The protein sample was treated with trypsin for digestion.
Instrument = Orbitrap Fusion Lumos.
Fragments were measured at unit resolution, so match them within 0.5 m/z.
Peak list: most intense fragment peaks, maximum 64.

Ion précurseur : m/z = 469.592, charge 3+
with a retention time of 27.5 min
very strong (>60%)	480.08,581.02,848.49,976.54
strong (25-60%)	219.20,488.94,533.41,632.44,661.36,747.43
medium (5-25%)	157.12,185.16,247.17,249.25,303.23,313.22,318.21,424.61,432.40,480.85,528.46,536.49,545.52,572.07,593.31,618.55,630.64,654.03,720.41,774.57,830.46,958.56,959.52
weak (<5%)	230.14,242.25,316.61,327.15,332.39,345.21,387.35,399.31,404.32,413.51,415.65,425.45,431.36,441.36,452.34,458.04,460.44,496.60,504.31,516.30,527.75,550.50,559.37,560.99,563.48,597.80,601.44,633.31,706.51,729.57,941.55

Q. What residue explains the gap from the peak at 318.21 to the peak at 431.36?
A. Peak-to-peak difference 113.15; matches leucine or isoleucine (L/I), residue mass 113.08.

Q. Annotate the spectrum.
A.
y2	303.23
y3	432.40
y4	533.41
y5	632.44
y6	747.43
y7	848.49
y8	976.54
y8(2+)	488.94
y9(2+)	545.52
y10(2+)	581.02
y11(2+)	630.64
b2	247.17
b3	318.21
b4	431.36
b5	559.37
y4-NH3	516.30
y7-H2O	830.46
y8-NH3	959.52
y10-H2O(2+)	572.07
a2	219.20
y8-H2O or b9-NH3	958.56
y5 13C	633.31

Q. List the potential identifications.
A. FVAIQTDVTERK
Chance of being right: 0.99
Lower-ranked matches: none

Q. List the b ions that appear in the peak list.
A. b2, b3, b4 and b5.

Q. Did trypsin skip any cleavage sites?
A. Missed cleavages: 1; C-terminal to R11.

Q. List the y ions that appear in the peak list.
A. y2, y3, y4, y5, y6, y7, y8, y9, y10 and y11.